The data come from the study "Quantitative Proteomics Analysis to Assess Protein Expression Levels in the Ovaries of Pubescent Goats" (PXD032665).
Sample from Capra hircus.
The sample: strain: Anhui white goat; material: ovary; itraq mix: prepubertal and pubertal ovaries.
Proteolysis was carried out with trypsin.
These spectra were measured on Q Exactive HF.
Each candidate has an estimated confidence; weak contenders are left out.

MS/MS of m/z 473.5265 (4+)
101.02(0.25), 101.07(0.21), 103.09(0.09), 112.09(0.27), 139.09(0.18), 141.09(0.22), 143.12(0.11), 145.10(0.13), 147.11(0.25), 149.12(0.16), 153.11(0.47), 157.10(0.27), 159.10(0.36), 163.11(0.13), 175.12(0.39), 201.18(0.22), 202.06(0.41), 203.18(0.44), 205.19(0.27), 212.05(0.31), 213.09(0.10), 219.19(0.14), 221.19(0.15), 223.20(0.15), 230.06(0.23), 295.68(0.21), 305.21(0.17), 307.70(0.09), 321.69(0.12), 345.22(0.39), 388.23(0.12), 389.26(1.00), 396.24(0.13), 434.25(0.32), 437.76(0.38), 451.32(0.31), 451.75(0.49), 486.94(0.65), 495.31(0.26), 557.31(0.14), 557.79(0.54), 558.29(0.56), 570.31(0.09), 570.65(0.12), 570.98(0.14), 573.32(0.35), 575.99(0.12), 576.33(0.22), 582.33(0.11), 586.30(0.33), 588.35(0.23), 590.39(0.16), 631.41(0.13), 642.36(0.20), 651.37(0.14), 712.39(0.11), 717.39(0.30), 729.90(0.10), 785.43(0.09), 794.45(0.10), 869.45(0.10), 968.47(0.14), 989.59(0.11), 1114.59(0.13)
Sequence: (+304.21)-ERPSQPDGLRK(+304.21) [high]
Mods: an iTRAQ 8-plex tag on the N-terminus and an iTRAQ 8-plex tag on K11 | Formula: C67[13C]14H139N25[15N]2O24 | Theoretical neutral mass: 1890.0897 Da | Error: -6.7 ppm | Intensity explained: 38% | Bond coverage: 6 of 10 | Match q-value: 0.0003 | Source protein: Eukaryotic translation initiation factor 4 gamma 1 (EIF4G1, A0A8C2QZP6) | Observed mass: 1890.077 Da | Order not shown by the fragments: P3-Q5, P6-D7, L9-R10
Peak labels: y4^2+ 389.26, b7^2+ M+1 558.29, b7^2+ 557.79, b5^2+ 451.75, b2-NH3 573.32, b8^2+ 586.30, b1 434.25, y1 451.32, R-NH3 immonium 112.09, y6^2+ 495.31, Q immonium 101.07, b2^2+ 295.68, y9-H2O^2+ 642.36, whole tag 305.21, y2-NH3 590.39, y9^2+ 651.37, b7 1114.59, b10-NH3^2+ 712.39, y6 989.59